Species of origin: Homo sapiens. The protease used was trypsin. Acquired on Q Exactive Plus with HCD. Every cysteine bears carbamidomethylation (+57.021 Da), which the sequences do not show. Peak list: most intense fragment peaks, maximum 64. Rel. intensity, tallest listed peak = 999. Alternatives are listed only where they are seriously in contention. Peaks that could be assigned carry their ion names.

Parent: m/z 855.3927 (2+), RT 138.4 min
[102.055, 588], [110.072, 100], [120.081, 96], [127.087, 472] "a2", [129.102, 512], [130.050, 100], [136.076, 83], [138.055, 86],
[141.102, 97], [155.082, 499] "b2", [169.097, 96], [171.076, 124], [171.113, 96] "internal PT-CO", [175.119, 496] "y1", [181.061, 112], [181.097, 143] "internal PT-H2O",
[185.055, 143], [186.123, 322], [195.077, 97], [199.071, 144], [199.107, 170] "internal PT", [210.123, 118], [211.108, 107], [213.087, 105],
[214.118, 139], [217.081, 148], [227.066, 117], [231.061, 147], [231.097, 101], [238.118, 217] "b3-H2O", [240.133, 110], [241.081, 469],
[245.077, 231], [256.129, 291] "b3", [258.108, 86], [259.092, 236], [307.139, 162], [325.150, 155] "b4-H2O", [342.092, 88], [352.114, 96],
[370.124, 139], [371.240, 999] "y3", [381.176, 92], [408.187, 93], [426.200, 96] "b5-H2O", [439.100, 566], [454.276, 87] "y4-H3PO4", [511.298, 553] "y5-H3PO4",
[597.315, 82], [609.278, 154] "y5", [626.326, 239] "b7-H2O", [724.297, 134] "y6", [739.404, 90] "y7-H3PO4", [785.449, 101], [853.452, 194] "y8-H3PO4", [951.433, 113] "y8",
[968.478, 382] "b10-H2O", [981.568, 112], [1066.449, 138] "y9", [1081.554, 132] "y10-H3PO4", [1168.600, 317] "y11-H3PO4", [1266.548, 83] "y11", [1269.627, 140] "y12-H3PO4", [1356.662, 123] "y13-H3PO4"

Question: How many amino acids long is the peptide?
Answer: 16 amino acid residues.

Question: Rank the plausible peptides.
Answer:
- GPTSTSIDNIDGT[Phospho]PVR, 0.99

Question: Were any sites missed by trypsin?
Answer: Missed cleavages: none.

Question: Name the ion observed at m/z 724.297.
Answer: m/z: 724.297 | Ion: y6 | Description: the last 6 residues (DGTPVR), charge 1+